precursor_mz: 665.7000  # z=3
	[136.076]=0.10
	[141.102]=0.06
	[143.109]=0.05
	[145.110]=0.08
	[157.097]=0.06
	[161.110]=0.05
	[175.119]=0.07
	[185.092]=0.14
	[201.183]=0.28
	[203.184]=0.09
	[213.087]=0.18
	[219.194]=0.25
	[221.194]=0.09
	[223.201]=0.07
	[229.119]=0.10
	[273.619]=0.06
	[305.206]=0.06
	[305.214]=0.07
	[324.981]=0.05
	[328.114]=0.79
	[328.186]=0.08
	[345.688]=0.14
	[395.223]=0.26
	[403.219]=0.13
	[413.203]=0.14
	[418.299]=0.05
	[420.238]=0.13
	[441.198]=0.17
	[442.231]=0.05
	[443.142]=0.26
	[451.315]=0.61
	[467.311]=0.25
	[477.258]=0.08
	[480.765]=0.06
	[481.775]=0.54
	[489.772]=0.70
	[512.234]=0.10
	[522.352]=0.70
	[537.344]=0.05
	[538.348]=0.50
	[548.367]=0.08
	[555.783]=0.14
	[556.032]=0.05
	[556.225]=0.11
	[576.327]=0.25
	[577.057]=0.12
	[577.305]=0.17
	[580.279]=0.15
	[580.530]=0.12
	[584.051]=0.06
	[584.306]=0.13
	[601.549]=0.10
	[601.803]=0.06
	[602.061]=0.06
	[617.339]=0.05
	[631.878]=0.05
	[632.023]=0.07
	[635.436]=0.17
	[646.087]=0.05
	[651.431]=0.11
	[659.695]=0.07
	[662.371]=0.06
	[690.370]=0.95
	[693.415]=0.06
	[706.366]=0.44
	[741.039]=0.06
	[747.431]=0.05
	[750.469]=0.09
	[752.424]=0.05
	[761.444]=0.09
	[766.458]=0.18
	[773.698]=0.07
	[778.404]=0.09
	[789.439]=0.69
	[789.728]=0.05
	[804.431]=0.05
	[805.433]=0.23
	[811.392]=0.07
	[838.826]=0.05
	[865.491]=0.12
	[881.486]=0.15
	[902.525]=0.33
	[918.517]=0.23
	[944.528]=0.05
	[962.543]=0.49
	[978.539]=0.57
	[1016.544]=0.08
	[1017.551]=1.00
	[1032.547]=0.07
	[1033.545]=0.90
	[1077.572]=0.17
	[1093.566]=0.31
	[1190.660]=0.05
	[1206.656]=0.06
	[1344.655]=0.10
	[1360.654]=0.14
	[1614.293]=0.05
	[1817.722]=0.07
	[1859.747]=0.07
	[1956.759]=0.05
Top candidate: [iTRAQ8plex]-DGVNVLDP[Oxidation]DDLAK[iTRAQ8plex]
Posterior probability: 99%
Calculated monoisotopic mass: 1994.0782 Da
Precursor mass error: +0.0 ppm
Share of listed intensity explained: 40%
Residues the ladder does not order: none
Annotation:
305.21  cleaved tag
328.19  internal-VLD
420.24  b1
442.23  internal-NVLD
451.32  y1
477.26  b2
480.77  y6-H2O(2+)
489.77  y6(2+)
522.35  y2
576.33  b3
635.44  y3
659.70  precursor-H2O(3+)
662.37  a4
690.37  b4
750.47  y4
761.44  a5
789.44  b5
865.49  y5
902.53  b6
978.54  y6
1017.55  b7
1093.57  y7
1206.66  y8
1360.65  b10

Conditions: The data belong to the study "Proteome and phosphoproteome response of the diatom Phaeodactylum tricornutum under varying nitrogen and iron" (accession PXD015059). The sample comes from Phaeodactylum tricornutum. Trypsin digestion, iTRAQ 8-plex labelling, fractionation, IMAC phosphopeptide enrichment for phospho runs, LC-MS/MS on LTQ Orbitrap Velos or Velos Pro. Sample conditions: material: cells; fraction: fraction 1. The mass spectrometer was LTQ Orbitrap Velos.